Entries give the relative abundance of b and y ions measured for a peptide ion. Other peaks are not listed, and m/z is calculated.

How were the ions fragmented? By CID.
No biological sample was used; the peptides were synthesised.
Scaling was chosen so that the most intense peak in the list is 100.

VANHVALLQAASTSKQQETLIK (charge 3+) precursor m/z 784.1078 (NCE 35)
915.520; 100 = y17++
965.054; 65 = y18++
1046.063; 34 = b20++
823.460; 22 = y15++
521.283; 21 = b5
1102.605; 20 = b21++
859.488; 18 = y7
880.002; 16 = y16++
731.430; 15 = y6
746.418; 14 = b15++
422.215; 13 = b4
987.583; 13 = y8
474.329; 11 = y4
938.997; 11 = b18++
946.547; 11 = b9
705.404; 11 = b7
1088.621; 10 = b11
509.296; 10 = b10++
1090.605; 10 = y20++
682.370; 9 = b14++
702.888; 9 = y13++
818.488; 8 = b8
1175.653; 8 = b12
1175.663; 8 = y10
592.320; 8 = b6
1017.584; 8 = b10
409.748; 7 = b8++
1074.615; 7 = y9
1262.695; 7 = y11
631.851; 7 = y11++
667.370; 6 = y12++
588.330; 5 = b12++
588.335; 5 = y10++
494.295; 5 = y8++
810.447; 5 = b16++
989.521; 4 = b19++
874.476; 4 = b17++
603.371; 4 = y5
473.777; 4 = b9++
1333.732; 3 = y12
373.281; 3 = y3
260.197; 3 = y2
1363.733; 2 = b14
430.248; 2 = y7++
366.219; 2 = y6++
302.189; 2 = y5++
353.206; 1 = b7++
261.145; 1 = b5++
285.156; 1 = b3
1276.701; 1 = b13
1619.886; 1 = b16

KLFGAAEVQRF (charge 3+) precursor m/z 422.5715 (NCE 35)
450.246; 100 = y3
408.734; 86 = b8++
549.314; 56 = y4
717.393; 45 = b7
359.200; 45 = b7++
550.814; 40 = b10++
275.161; 30 = y4++
517.313; 29 = b5
588.350; 27 = b6
322.187; 22 = y2
472.764; 18 = b9++
339.682; 14 = y5++
375.201; 13 = y6++
678.357; 12 = y5
294.679; 10 = b6++
166.086; 9 = y1
225.627; 7 = y3++
389.255; 6 = b3
512.764; 5 = y9++
242.186; 4 = b2
816.461; 4 = b8
439.230; 3 = y8++
569.306; 2 = y10++
446.276; 1 = b4
259.160; 1 = b5++
749.394; 1 = y6
195.131; 1 = b3++
877.453; 1 = y8

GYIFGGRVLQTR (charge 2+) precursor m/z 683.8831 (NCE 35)
517.299; 100 = y9++
517.309; 100 = y4
616.378; 92 = y5
334.176; 74 = b3
963.541; 67 = b9
1192.647; 65 = b11
1091.600; 62 = b10
221.092; 59 = b2
751.389; 48 = b7
404.225; 41 = y3
850.457; 30 = b8
573.841; 23 = y10++
1033.590; 18 = y9
276.167; 18 = y2
655.372; 17 = y11++
886.522; 12 = y8
443.764; 12 = y8++
386.743; 8 = y6++
829.500; 8 = y7
482.274; 7 = b9++
595.287; 6 = b6
481.245; 6 = b4
538.266; 5 = b5
415.254; 4 = y7++
596.827; 3 = b11++
376.198; 3 = b7++
1146.674; 2 = y10
546.303; 2 = b10++
772.479; 1 = y6

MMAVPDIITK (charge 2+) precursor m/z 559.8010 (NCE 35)
686.408; 100 = y6
856.514; 70 = y8
433.194; 37 = b4
334.125; 26 = b3
263.088; 18 = b2
785.477; 15 = y7
987.554; 6 = y9
494.281; 3 = y9++
474.329; 2 = y4
343.708; 1 = y6++
530.247; 1 = b5
758.358; 1 = b7
871.442; 1 = b8
428.761; 1 = y8++
361.245; 1 = y3
972.489; 1 = b9
645.273; 1 = b6
589.356; 1 = y5
248.160; 1 = y2
295.181; 1 = y5++

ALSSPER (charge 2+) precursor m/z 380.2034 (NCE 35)
575.278; 100 = y5
185.128; 33 = b2
401.214; 9 = y3
488.246; 9 = y4
272.160; 6 = b3
359.193; 3 = b4
288.143; 2 = y5++
344.685; 1 = y6++
175.119; 1 = y1
585.288; 1 = b6
456.245; 1 = b5
304.162; 1 = y2
688.362; 1 = y6

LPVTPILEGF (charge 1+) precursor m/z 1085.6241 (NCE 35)
675.371; 100 = y6
863.524; 53 = b8
776.419; 35 = y7
621.397; 33 = b6
734.481; 22 = b7
920.545; 20 = b9
972.540; 10 = y9
508.313; 9 = b5
465.234; 7 = y4
411.260; 5 = b4
578.318; 1 = y5
875.487; 1 = y8
352.150; 1 = y3
310.213; 1 = b3

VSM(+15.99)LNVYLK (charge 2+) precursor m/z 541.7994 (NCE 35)
492.265; 100 = y8++
448.749; 72 = y7++
749.456; 64 = y6
896.491; 53 = y7
636.372; 42 = y5
423.260; 40 = y3
936.486; 24 = b8
522.329; 24 = y4
334.143; 18 = b3
983.523; 18 = y8
260.197; 14 = y2
823.402; 14 = b7
660.339; 14 = b6
187.108; 12 = b2
447.227; 11 = b4
561.270; 6 = b5
375.231; 1 = y6++

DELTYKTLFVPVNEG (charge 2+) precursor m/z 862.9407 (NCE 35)
1210.635; 100 = b10
515.246; 74 = y5
1111.567; 14 = b9
614.314; 13 = y6
825.425; 11 = b14++
964.499; 6 = b8
761.383; 6 = y7
319.125; 4 = y3
1406.757; 3 = b12
1103.609; 3 = y10
975.515; 2 = y9
760.903; 2 = b13++
1266.673; 2 = y11
851.415; 1 = b7
750.367; 1 = b6
1367.721; 1 = y12
622.272; 1 = b5
459.209; 1 = b4
418.193; 1 = y4
1520.800; 1 = b13
358.161; 1 = b3
874.467; 1 = y8
654.348; 1 = b11++
1307.688; 1 = b11
556.287; 1 = b9++
805.427; 1 = y14++
684.364; 1 = y12++
245.077; 1 = b2
426.211; 1 = b7++